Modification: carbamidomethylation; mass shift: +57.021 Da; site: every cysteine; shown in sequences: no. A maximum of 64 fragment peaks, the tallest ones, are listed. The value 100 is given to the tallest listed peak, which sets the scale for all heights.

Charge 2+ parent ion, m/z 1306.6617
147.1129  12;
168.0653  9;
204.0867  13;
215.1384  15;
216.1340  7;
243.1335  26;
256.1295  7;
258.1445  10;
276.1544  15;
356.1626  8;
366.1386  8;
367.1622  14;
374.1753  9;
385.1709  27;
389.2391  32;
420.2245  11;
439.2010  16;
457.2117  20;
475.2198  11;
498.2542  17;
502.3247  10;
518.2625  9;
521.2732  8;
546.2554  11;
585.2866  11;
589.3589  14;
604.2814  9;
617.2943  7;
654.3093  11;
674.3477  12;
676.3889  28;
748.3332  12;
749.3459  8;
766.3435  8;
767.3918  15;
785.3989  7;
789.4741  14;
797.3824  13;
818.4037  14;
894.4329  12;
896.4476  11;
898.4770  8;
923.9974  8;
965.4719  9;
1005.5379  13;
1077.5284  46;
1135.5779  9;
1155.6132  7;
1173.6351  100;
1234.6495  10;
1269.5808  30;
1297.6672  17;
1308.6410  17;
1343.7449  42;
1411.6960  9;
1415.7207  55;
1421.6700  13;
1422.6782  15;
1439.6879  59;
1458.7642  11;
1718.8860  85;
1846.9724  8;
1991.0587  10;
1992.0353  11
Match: ELMTFGSKPYDGIPASEISSILEK, 99%
Molecular formula: C117H186N26O39S; Intensity explained: 70%; Taxon: Homo sapiens; Measured neutral mass: 2611.309 Da
Fragment matches:
  147.1129 y(1)
  215.1384 a(2)
  216.1340 internal SK
  243.1335 b(2)
  256.1295 internal PAS
  258.1445 y(2)-H2O
  276.1544 y(2)
  356.1626 b(3)-H2O
  374.1753 b(3)
  385.1709 internal PASE
  389.2391 y(3)
  420.2245 internal FGSK
  457.2117 b(4)-H2O
  475.2198 b(4)
  498.2542 internal PASEI
  502.3247 y(4)
  546.2554 internal PYDGI
  585.2866 internal PASEIS
  589.3589 y(5)
  604.2814 b(5)-H2O
  676.3889 y(6)
  748.3332 b(7)-H2O
  766.3435 b(7)
  789.4741 y(7)
  894.4329 b(8)
  923.9974 y(17)++
  1005.5379 y(9)
  1155.6132 y(11)-H2O
  1173.6351 y(11)
  1269.5808 b(11)
  1297.6672 parent-H2O++
  1343.7449 y(13)
  1411.6960 a(13)
  1421.6700 b(13)-H2O
  1422.6782 b(13)-NH3
  1439.6879 b(13)
  1458.7642 y(14)
  1718.8860 y(16)
  1846.9724 y(17)
  1991.0587 y(19)

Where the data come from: Sample species: Homo sapiens. The sample: material: cells; genotype: wild type EGFR; extract: EGFR immunoprecipitate; method: AP-MS, Q Exactive. Method used for fragmentation: HCD.